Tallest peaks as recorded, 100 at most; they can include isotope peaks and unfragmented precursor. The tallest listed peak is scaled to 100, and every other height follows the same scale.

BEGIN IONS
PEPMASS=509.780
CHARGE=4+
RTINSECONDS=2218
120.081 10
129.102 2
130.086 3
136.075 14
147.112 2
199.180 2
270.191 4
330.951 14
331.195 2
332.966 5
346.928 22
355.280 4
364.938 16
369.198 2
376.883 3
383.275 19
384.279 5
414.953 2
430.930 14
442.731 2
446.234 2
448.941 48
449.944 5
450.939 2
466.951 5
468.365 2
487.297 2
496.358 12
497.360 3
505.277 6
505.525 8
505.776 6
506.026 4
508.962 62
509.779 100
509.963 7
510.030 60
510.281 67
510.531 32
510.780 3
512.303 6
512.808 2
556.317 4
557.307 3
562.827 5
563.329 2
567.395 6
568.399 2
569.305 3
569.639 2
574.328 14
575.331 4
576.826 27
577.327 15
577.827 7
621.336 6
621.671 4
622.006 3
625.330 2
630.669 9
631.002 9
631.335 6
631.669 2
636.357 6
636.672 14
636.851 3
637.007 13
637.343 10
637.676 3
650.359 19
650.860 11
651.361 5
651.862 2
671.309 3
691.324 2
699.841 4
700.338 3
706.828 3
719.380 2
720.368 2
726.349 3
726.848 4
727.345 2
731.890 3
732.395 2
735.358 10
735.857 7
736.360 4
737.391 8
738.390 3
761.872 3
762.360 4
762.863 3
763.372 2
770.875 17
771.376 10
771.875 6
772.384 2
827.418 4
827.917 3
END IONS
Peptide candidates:
#1 RLILAANRDEFYSRPSK	almost certain, 99%
Calculated monoisotopic mass: 2035.0963 Da
Matched intensity: 69%
Bonds covered: 12 of 16
Protein match: Transport and Golgi organization protein 2 homolog (TANGO2, Q6ICL3)
Neutral mass: 2035.091 Da
Peak labels:
120.081	imm F
129.102	y1-18
130.086	y1-17
136.075	imm Y
147.112	y1
270.191	b2
331.195	y3
355.280	a3
369.198	y6^2
383.275	b3
384.279	b3 M+1
442.731	y7^2
468.365	a4
487.297	y4
496.358	b4
497.360	b4 M+1
505.277	prec-18^4
505.525	prec-17^4
505.776	prec-17^4 M+1
506.026	prec-17^4 M+2
509.779	prec^4
510.030	prec^4 M+1
510.281	prec^4 M+2
510.531	prec^4 M+3
512.303	b9^2
512.808	b9^2 M+1
556.317	y5-18
557.307	y5-17
567.395	b5
568.399	b5 M+1
569.305	b14^3
569.639	b14^3 M+1
574.328	y5
575.331	y5 M+1
576.826	b10^2
577.327	b10^2 M+1
577.827	b10^2 M+2
630.669	b16^3
631.002	b16^3 M+1
631.335	b16^3 M+2
631.669	b16^3 M+3
650.359	b11^2
650.860	b11^2 M+1
651.361	b11^2 M+2
651.862	b11^2 M+3
691.324	y11-17^2
699.841	y11^2
700.338	y11^2 M+1
719.380	y6-18
720.368	y6-17
726.349	y12-18^2
726.848	y12-17^2
727.345	y12-17^2 M+1
731.890	b12^2
732.395	b12^2 M+1
735.358	y12^2
735.857	y12^2 M+1
736.360	y12^2 M+2
737.391	y6
738.390	y6 M+1
761.872	y13-18^2
762.360	y13-17^2
762.863	y13-17^2 M+1
770.875	y13^2
771.376	y13^2 M+1
771.875	y13^2 M+2
772.384	y13^2 M+3
827.418	y14^2
827.917	y14^2 M+1

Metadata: The sample was prepared from Homo sapiens. Precursors were fragmented using HCD.